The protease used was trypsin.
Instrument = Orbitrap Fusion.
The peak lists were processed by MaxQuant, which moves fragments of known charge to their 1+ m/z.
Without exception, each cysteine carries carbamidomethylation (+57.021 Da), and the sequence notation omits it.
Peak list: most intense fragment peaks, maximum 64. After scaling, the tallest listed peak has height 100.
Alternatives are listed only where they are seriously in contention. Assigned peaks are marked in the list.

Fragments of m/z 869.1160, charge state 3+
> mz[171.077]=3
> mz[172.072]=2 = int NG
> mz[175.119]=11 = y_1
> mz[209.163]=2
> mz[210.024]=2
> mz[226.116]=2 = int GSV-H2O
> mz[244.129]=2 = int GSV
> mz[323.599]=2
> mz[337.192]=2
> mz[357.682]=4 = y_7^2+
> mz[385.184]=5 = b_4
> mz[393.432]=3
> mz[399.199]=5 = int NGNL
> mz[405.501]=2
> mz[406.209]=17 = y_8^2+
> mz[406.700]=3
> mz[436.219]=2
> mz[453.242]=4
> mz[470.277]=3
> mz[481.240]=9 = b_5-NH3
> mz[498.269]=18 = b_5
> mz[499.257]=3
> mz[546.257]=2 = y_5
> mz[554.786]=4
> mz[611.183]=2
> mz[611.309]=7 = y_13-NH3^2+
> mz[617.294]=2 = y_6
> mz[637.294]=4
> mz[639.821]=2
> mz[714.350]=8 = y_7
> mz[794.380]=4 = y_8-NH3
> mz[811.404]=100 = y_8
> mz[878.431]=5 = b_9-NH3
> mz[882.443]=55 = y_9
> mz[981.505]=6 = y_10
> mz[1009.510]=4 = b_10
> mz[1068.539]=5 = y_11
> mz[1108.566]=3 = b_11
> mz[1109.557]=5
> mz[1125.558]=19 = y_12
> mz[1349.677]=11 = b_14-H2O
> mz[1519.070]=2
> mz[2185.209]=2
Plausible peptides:
1. VNGNLPTQANVSTALGSVAPPANAADR (99%)
Backbone bonds with an ion: 13 of 26
Residues whose order the peaks leave open: V1-N4, P6-N10, S12-L15, N23-D26